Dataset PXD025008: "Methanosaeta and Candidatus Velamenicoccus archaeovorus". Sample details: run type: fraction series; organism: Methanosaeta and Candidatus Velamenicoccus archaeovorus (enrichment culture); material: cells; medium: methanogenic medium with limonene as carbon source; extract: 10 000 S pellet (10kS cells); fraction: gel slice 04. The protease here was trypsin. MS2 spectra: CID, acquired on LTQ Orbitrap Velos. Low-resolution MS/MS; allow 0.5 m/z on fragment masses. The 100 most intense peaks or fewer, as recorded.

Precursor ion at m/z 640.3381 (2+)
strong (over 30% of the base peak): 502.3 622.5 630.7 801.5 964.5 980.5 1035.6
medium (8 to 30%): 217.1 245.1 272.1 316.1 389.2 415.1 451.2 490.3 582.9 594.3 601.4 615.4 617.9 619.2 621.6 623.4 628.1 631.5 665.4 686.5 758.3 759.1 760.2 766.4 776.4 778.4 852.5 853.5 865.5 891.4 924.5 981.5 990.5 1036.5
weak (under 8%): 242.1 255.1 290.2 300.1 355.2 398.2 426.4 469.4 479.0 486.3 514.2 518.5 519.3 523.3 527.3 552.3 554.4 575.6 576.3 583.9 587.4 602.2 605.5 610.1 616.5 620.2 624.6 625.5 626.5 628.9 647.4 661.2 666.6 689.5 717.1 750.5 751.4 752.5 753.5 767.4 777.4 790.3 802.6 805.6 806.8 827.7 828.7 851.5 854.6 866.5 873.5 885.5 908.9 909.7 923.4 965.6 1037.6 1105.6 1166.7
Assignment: LMAYDAILVDR [confident, 99%]
Mods: none; Calculated monoisotopic mass: 1278.6642 Da; Mass error: -2.0 ppm
Fragment matches: y2 290.2, y3 389.2, y4 502.3, y5 615.4, y6 686.5, y7 801.5, y8 964.5, y9 1035.6, y10 1166.7, b2 245.1, b3 316.1, b5 594.3, b6 665.4, b7 778.4, b8 891.4, b9 990.5, b10 1105.6, y2-H2O 272.1, b5-H2O 576.3, b8-H2O 873.5, a2 217.1, a4 451.2, y5 13C 616.5, b6 13C 666.6, y7 13C 802.6, y8 13C 965.6, y9 13C 1036.5